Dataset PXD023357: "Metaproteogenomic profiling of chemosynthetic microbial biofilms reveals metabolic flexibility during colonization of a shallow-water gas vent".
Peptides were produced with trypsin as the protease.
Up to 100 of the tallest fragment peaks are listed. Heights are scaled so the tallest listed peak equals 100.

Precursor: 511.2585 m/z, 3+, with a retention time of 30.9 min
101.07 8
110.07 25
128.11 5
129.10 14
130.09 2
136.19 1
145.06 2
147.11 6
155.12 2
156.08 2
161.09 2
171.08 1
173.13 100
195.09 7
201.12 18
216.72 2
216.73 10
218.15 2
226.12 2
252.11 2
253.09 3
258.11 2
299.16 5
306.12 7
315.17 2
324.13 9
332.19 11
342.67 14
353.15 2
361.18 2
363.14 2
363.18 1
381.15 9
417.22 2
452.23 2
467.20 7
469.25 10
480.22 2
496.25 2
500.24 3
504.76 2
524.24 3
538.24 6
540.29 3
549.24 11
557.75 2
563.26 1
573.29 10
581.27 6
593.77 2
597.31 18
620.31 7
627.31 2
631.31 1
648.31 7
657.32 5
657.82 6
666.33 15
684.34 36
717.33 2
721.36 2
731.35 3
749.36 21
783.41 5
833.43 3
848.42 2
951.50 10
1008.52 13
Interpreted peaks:
m/z 110.07: imm H
m/z 129.10: y1-H2O
m/z 130.09: y1-NH3
m/z 145.06: int(SG)
m/z 147.11: y1
m/z 173.13: a2
m/z 195.09: int(HG)
m/z 201.12: b2
m/z 218.15: y2
m/z 226.12: int(GPA)
m/z 252.11: int(HN)
m/z 253.09: int(DH)
m/z 299.16: y6++
m/z 315.17: y3-NH3
m/z 324.13: int(ADH)
m/z 332.19: y3
m/z 342.67: y7++
m/z 353.15: int(SGAH)
m/z 363.18: int(HGPA)
m/z 381.15: int(ADHG)
m/z 452.23: y4-NH3
m/z 469.25: y4
m/z 496.25: y11-NH3++
m/z 504.76: y11++
m/z 524.24: b5
m/z 540.29: y5
m/z 563.26: b6-H2O
m/z 573.29: y12++
m/z 581.27: b6
m/z 597.31: y6
m/z 657.32: y14-H2O++
m/z 657.82: b14++
m/z 666.33: y14++
m/z 684.34: y7
m/z 721.36: a8
m/z 731.35: b8-H2O
m/z 749.36: b8
m/z 783.41: y8
m/z 848.42: b9
m/z 951.50: y10
m/z 1008.52: y11
Best hit: TVADHGPAVSGAHNAK [0.99]
Calculated mass: 1530.7539 Da
Share of listed intensity explained: 80%
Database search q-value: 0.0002
Observed mass: 1530.754 Da
Order not shown by the fragments: T1-V2, A3-D4, P7-A8